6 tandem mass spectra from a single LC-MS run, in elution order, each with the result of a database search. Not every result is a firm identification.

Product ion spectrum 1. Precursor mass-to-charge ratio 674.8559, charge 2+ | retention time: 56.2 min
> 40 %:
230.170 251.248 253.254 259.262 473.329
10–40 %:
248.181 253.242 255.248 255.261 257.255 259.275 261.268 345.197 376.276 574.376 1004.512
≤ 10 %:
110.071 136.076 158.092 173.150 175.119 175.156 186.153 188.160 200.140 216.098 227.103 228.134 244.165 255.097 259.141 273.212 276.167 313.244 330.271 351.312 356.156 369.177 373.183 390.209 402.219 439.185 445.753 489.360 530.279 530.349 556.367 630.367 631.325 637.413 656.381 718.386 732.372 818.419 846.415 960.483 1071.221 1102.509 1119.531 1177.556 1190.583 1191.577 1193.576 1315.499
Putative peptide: (tmt)-N(deam)GQTTNINTR - probable, 90%
Molecular formula: C51[13C]4H94N17[15N]O21
Matched intensity: 18%
Backbone bonds with an ion: 9 of 9
Protein: Nuclear pore complex protein Nup98-Nup96 (MGAL_10B024820, A0A8B6DUI3)
Protein's organism: Mytilus galloprovincialis
Measured neutral mass: 1347.697 Da
Order not fixed by the main ion series: none
Fragment ions: 158.092 [y1-NH3] | 175.119 [y1] | 230.170 [whole tag] | 259.141 [y2-NH3] | 276.167 [y2] | 345.197 [b1] | 373.183 [y3-NH3] | 390.209 [y3] | 402.219 [b2] | 530.279 [b3] | 631.325 [b4] | 718.386 [y6] | 732.372 [b5] | 818.419 [a6] | 846.415 [b6] | 1004.512 [y9]

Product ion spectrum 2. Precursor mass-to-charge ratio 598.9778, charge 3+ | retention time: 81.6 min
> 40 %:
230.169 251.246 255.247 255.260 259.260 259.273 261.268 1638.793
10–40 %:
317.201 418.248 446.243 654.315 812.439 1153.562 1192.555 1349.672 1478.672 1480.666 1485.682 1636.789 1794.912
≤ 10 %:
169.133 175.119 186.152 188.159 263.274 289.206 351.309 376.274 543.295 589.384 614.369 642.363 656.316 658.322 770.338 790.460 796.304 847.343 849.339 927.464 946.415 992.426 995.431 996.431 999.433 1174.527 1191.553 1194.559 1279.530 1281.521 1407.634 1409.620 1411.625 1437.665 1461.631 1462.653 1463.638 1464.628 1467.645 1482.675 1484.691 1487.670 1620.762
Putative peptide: (tmt)-SEPVPEDNSGGVK(tmt) and a sodium ion in place of a proton (+21.982 Da), position not fixed by the fragments - uncertain, 40%
Measured neutral mass: 1793.912 Da
Fragment ions: 230.169 [whole tag] | 289.206 [a1] | 317.201 [b1] | 376.274 [y1] | 418.248 [a2] | 446.243 [b2] | 543.295 [b3] | 589.384 [y4] | 614.369 [a4] | 642.363 [b4] | 790.460 [y6] | 1153.562 [y9] | 1349.672 [y11] | 1794.912 [parent]

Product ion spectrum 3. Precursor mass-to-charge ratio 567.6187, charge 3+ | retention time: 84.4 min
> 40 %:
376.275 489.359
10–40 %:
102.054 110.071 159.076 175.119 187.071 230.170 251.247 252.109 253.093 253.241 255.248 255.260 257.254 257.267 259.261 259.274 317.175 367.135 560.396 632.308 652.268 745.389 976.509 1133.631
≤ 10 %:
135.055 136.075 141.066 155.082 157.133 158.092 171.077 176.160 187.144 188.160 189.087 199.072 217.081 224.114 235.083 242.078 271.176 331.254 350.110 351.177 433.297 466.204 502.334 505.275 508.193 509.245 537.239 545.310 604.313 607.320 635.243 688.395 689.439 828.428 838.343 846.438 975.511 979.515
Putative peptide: GEVNHDWSSEAIK(tmt) - secure, 99%
Molecular formula: C71[13C]4H114N19[15N]O25
Matched intensity: 41%
Backbone bonds with an ion: 8 of 12
Protein: Uncharacterized protein (MGAL_10B092382B, A0A8B6HP92)
Protein's organism: Mytilus galloprovincialis
Measured neutral mass: 1699.834 Da
Order not fixed by the main ion series: G1-E2, V3-H5
Fragment ions: 102.054 [imm(E)] | 110.071 [imm(H)] | 159.076 [a2] | 187.071 [b2] | 230.170 [whole tag] | 351.177 [internal VNH] | 367.135 [internal NHD] | 376.275 [y1] | 466.204 [internal VNHD] | 489.359 [y2] | 509.245 [a5] | 537.239 [b5] | 560.396 [y3] | 635.243 [b6-NH3] | 652.268 [b6] | 689.439 [y4] | 838.343 [b7]

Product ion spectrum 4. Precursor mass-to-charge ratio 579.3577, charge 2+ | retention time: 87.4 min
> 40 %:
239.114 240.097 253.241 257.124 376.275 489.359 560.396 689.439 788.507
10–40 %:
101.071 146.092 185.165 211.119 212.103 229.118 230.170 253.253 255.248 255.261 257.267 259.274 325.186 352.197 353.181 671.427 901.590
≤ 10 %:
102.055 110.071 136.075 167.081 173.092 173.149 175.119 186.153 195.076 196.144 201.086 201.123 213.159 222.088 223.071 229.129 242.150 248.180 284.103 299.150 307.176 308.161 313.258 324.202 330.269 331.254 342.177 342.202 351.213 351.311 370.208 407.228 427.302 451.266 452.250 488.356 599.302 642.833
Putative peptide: QQIVEAIK(tmt) - secure, 99%
Molecular formula: C49[13C]4H93N12[15N]O15
Matched intensity: 58%
Backbone bonds with an ion: 6 of 7
Protein: Vitellogenin (MGAL_10B083961, A0A8B6F3S5)
Protein's organism: Mytilus galloprovincialis
Measured neutral mass: 1156.701 Da
Order not fixed by the main ion series: none
Fragment ions: 101.071 [a1] | 102.055 [imm(E)] | 173.092 [internal EA-CO] | 185.165 [internal IV-CO] | 201.086 [internal EA] | 201.123 [internal VE-CO] | 213.159 [internal IV] | 229.118 [internal VE] | 229.129 [a2] | 230.170 [whole tag] | 239.114 [b2-H2O] | 240.097 [b2-NH3] | 242.150 [internal QI] | 257.124 [b2] | 342.202 [internal IVE] | 352.197 [b3-H2O] | 353.181 [b3-NH3] | 370.208 [b3] | 376.275 [y1] | 451.266 [b4-H2O] | 452.250 [b4-NH3] | 489.359 [y2] | 560.396 [y3] | 671.427 [y4-H2O] | 689.439 [y4] | 788.507 [y5] | 901.590 [y6]

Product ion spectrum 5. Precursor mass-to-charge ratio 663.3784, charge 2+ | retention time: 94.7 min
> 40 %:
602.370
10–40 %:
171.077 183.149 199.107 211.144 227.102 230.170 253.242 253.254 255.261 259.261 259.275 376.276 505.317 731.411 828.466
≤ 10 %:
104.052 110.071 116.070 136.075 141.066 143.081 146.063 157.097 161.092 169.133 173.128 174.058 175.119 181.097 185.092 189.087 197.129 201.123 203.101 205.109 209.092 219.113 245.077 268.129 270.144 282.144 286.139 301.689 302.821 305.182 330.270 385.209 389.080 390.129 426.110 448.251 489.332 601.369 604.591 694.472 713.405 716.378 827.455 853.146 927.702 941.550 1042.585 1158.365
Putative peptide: STVPLPEPEK(tmt) - secure, 99%
Molecular formula: C57[13C]4H101N12[15N]O19
Matched intensity: 64%
Backbone bonds with an ion: 7 of 9
Protein: 26S proteasome regulatory subunit N2 (MGAL_10B036886, A0A8B6FQD5)
Protein's organism: Mytilus galloprovincialis
Measured neutral mass: 1324.742 Da
Order not fixed by the main ion series: S1-T2, V3-P4
Fragment ions: 161.092 [a2] | 169.133 [internal VP-CO] | 171.077 [b2-H2O] | 173.128 [internal TV-CO] | 183.149 [internal PL-CO] | 189.087 [b2] | 197.129 [internal VP] | 199.107 [internal PE-CO] | 201.123 [internal TV] | 209.092 [internal PE-H2O] | 211.144 [internal PL] | 227.102 [internal PE] | 230.170 [whole tag] | 270.144 [b3-H2O] | 376.276 [y1] | 385.209 [b4] | 505.317 [y2] | 602.370 [y3] | 713.405 [y4-H2O] | 731.411 [y4] | 828.466 [y5] | 941.550 [y6]

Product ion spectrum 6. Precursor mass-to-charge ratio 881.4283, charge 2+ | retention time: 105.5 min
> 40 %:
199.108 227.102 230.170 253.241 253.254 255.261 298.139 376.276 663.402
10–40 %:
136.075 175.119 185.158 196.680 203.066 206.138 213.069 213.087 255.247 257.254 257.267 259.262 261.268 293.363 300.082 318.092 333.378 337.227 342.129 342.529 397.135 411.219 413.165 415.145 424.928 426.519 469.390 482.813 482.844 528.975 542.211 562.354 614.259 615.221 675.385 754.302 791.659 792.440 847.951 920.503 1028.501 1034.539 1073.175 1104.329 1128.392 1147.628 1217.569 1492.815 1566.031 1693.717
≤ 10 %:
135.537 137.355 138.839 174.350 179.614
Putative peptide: SDDPEALNQETWK(tmt) - secure, 99%
Molecular formula: C73[13C]4H117N18[15N]O28
Matched intensity: 34%
Backbone bonds with an ion: 10 of 12
Protein: NADAR domain-containing protein (MGAL_10B010105, A0A8B6GFA5)
Protein's organism: Mytilus galloprovincialis
Measured neutral mass: 1760.842 Da
Order not fixed by the main ion series: S1-D2, E5-A6
Fragment ions: 203.066 [b2] | 230.170 [whole tag] | 298.139 [internal PEA] | 300.082 [b3-H2O] | 318.092 [b3] | 342.129 [internal DPE] | 376.276 [y1] | 397.135 [b4-H2O] | 413.165 [internal DPEA] | 415.145 [b4] | 562.354 [y2] | 615.221 [b6] | 663.402 [y3] | 792.440 [y4] | 920.503 [y5] | 1034.539 [y6] | 1147.628 [y7]

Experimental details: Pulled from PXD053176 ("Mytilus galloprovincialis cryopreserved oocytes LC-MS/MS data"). Biological source: Mytilus galloprovincialis. The study tests how two cryoprotectants, dimethyl sulfoxide and ethylene glycol, affect Mediterranean mussel oocytes, either alone with flash freezing or followed by monitored slow freezing, against seawater controls. Oocytes from four females were split into five treatments. The 20 samples were TMT-labelled and pooled, so each run holds a mix of conditions. Sample conditions: material: oocytes; multiplexed conditions: seawater control, DMSO 1.5 M, ethylene glycol 1.5 M, each cryoprotectant with flash freezing or monitored slow freezing; fraction: 1. Proteins were proteolysed with trypsin. Data were collected on LTQ Orbitrap Elite.